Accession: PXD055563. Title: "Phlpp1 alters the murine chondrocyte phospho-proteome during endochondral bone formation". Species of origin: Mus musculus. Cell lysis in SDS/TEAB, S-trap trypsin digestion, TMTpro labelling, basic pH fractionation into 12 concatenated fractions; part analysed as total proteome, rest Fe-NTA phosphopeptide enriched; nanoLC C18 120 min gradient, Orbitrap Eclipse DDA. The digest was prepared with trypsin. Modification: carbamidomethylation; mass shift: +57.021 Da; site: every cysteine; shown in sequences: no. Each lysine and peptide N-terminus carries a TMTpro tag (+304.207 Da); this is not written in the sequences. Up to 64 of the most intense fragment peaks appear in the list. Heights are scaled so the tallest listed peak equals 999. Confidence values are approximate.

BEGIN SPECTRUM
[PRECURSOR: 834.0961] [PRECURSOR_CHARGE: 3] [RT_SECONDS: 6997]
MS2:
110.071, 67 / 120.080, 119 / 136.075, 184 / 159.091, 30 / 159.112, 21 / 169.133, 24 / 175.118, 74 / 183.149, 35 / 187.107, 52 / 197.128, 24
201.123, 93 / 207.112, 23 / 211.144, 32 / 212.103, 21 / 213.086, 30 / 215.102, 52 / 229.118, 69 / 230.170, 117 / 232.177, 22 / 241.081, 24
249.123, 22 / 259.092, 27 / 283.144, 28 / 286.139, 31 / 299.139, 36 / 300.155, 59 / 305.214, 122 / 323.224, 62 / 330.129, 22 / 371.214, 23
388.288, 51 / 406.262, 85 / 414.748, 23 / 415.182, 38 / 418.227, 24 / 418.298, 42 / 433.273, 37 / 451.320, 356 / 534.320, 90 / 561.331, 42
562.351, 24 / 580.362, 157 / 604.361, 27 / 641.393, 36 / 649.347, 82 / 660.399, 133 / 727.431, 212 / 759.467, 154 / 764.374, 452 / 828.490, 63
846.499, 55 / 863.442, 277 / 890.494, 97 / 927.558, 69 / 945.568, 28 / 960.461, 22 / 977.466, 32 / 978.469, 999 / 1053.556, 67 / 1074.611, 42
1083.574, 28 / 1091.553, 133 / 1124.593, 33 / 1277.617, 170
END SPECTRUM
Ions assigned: 120.080 [imm F] | 136.075 [imm Y] | 187.107 [internal DV-CO] | 201.123 [internal DI-CO] | 215.102 [internal DV] | 229.118 [internal DI] | 286.139 [internal ADV] | 300.155 [internal DIA] | 305.214 [cleaved tag] | 330.129 [internal DDV] | 406.262 [b(1)+] | 415.182 [internal DIAD] | 451.320 [y(1)+] | 534.320 [b(2)+] | 562.351 [y(2)-H2O+] | 580.362 [y(2)+] | 649.347 [b(3)+] | 727.431 [y(3)+] | 764.374 [b(4)+] | 863.442 [b(5)+] | 890.494 [y(4)+] | 960.461 [b(6)-H2O+] | 978.469 [b(6)+] | 1053.556 [y(5)+] | 1091.553 [b(7)+] | 1124.593 [y(6)+] | 1277.617 [b(9)+]
Call: TQDDVDIADVAYYFEK, probability 99%
Chemical formula: C101[13C]14H172N20[15N]4O37
Precursor mass error: -0.1 ppm
Intensity explained: 72%
Neutral mass: 2499.266 Da
Residues whose order the peaks leave open: A8-D9